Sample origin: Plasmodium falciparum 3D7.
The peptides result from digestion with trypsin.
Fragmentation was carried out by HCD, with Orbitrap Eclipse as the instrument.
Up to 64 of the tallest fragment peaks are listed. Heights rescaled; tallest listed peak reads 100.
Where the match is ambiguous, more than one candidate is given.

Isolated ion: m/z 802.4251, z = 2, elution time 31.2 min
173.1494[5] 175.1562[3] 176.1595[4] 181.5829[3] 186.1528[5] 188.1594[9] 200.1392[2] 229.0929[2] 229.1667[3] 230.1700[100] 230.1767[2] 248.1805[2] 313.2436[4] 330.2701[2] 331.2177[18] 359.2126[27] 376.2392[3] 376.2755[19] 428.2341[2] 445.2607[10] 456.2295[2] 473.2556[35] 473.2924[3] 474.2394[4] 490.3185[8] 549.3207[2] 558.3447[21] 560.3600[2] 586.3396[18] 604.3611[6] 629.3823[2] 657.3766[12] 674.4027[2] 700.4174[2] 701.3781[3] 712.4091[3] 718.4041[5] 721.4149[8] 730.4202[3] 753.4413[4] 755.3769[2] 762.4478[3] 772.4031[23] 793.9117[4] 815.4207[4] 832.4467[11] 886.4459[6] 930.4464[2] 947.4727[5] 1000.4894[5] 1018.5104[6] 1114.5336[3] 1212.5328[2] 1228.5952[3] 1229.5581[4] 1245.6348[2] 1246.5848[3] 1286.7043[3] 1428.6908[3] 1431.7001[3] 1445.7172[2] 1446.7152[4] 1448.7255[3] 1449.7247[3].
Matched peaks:
229.0929 → internal-NN
230.1700 → whole tag
331.2177 → a1
359.2126 → b1
376.2755 → y1
445.2607 → a2
456.2295 → b2-NH3
473.2556 → b2
473.2924 → y2-NH3
474.2394 → y6²⁺
490.3185 → y2
558.3447 → a3
586.3396 → b3
604.3611 → y3
629.3823 → a4
657.3766 → b4
701.3781 → y4-NH3
718.4041 → y4
755.3769 → b5-NH3
772.4031 → b5
793.9117 → p-NH3²⁺
815.4207 → y5-NH3
832.4467 → y5
886.4459 → b6
930.4464 → y6-NH3
947.4727 → y6
1000.4894 → b7
1018.5104 → y7
1114.5336 → b8
1245.6348 → y9
Call: [TMT6plex]-ENLADNNNNK[TMT6plex], 0.99
Monoisotopic mass: 1602.8367 Da
Mass error: -0.7 ppm
Matched intensity: 77%
Bond coverage: 9 of 9
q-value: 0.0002
From protein: Chromodomain-helicase-DNA-binding protein 1 homolog, putative (PF3D7_1023900, Q8IJG6)
Residues: 1083-1092